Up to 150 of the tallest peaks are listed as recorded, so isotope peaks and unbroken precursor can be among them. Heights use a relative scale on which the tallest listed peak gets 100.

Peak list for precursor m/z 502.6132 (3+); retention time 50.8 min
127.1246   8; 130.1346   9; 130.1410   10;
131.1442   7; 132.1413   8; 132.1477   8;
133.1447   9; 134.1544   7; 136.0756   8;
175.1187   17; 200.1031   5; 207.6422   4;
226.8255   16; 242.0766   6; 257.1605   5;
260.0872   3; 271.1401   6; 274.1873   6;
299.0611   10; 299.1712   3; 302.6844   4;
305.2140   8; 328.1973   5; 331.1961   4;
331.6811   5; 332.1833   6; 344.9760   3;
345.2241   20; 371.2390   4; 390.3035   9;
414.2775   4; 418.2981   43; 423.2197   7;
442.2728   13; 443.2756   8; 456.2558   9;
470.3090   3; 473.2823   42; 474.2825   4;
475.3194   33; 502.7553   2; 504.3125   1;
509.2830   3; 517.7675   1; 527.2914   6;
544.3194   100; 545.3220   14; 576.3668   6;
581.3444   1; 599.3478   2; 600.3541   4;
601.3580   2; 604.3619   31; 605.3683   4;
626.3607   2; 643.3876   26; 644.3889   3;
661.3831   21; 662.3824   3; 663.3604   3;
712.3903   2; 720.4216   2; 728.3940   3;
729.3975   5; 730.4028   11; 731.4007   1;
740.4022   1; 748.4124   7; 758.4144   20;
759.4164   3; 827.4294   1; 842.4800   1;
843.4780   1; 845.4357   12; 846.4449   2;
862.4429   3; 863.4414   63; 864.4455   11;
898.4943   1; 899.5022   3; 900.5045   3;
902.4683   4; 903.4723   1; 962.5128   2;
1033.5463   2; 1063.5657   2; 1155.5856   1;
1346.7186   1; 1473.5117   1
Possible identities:
  [TMTpro]-IGEGSDVAQAVR - firm, 99%
Formula: C57[13C]7H109N17[15N]2O22
Monoisotopic mass: 1504.8170 Da
Bond coverage: 11 of 11
Protein: 3-oxoacyl-[acyl-carrier-protein] reductase (B9G79_09045, A0A1Z3N8A1)
Organism: Bdellovibrio bacteriovorus
Observed mass: 1504.818 Da
Order taken from the database: none
Fragment assignments:
- 127.1246: tag reporter
- 130.1346: tag reporter
- 130.1410: tag reporter
- 131.1442: tag reporter
- 132.1413: tag reporter
- 132.1477: tag reporter
- 133.1447: tag reporter
- 134.1544: tag reporter
- 175.1187: y1
- 200.1031: internal AQ
- 242.0766: internal GSD-H2O
- 257.1605: y2-NH3
- 260.0872: internal GSD
- 271.1401: internal AQA
- 274.1873: y2
- 299.1712: internal VAQ
- 305.2140: tag ion
- 328.1973: y3-NH3
- 345.2241: y3
- 390.3035: a1
- 418.2981: b1
- 456.2558: y4-NH3
- 473.2823: y4
- 474.2825: y4 isotope
- 475.3194: b2
- 527.2914: y5-NH3
- 544.3194: y5
- 545.3220: y5 isotope
- 576.3668: a3
- 604.3619: b3
- 605.3683: b3 isotope
- 626.3607: y6-NH3
- 643.3876: y6
- 644.3889: y6 isotope
- 661.3831: b4
- 662.3824: b4 isotope
- 720.4216: a5
- 730.4028: b5-H2O
- 731.4007: b5-H2O isotope
- 740.4022: y7-H2O
- 748.4124: b5
- 758.4144: y7
- 759.4164: y7 isotope
- 827.4294: y8-H2O
- 863.4414: b6
- 864.4455: b6 isotope
- 902.4683: y9
- 903.4723: y9 isotope
- 962.5128: b7
- 1033.5463: b8
Looks chimeric with: [TMTpro]-HYGIEEVPVR (3+), giving y3 371.2390, y4 470.3090, y5 599.3478, y6 728.3940, y8 898.4943

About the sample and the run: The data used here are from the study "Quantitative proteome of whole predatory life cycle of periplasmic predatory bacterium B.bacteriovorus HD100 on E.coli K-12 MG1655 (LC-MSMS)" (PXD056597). The sample material stems from Bdellovibrio bacteriovorus HD100. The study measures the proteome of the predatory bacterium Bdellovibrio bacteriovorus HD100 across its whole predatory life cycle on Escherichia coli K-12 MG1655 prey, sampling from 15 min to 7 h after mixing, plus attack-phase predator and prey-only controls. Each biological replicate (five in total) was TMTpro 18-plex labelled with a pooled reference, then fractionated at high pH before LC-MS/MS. Sample details: strain: HD100 and K-12 MG1655; material: cell pellet; genotype: wild type; medium: Ca/HEPES buffer. Proteins were proteolysed with trypsin. Which instrument? Orbitrap Fusion Lumos.